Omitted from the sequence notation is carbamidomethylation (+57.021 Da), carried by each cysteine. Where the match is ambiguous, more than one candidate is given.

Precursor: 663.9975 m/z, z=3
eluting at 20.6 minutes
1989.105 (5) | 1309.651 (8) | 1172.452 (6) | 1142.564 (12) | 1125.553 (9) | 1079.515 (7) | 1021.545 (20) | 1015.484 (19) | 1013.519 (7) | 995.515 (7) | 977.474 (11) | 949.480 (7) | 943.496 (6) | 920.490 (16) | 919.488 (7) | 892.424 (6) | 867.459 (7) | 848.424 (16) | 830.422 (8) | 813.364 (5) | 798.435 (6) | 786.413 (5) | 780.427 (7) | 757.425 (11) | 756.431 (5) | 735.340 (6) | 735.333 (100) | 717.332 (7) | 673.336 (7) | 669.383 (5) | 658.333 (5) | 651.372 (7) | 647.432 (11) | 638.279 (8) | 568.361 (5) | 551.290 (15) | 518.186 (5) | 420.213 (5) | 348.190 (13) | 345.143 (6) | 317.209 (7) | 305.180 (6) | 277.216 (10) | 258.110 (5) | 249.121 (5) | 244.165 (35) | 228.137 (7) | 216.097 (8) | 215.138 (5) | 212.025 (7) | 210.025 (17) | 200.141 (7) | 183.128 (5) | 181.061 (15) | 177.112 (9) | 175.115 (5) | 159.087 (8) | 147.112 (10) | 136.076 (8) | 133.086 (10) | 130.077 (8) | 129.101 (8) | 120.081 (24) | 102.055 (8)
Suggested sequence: QVLNLTESQEIPSMDSAK
Posterior probability: 0.99
PTMs: none | Molecular formula: C83H140N22O32S | Theoretical neutral mass: 1988.9725 Da | Precursor mass error: -0.9 ppm | Matched intensity: 41% | Backbone bonds with an ion: 10 of 17 | Residues the ladder does not order: Q1-V2, L3-T6, S8-Q9, S13-M14, S16-A17
Interpreted peaks:
735.333,y7
848.424,y8
1142.564,b10
977.474,y9
147.112,y1
1125.553,b10-NH3
129.101,y1-H2O
102.055,immonium E
830.422,y8-H2O
638.279,y6
228.137,b2
995.515,b9-H2O
651.372,b6-H2O
867.459,b8-H2O
1013.519,b9
717.332,y7-H2O
780.427,b7-H2O
200.141,a2
305.180,y3
798.435,b7
658.333,precursor-NH3^3+
669.383,b6
420.213,y4

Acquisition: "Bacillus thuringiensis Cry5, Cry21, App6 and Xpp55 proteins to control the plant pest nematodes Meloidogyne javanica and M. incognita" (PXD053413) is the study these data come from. Sample from Bacillus thuringiensis. Digestion of the proteins employed trypsin. Note that the instrument was TripleTOF 6600.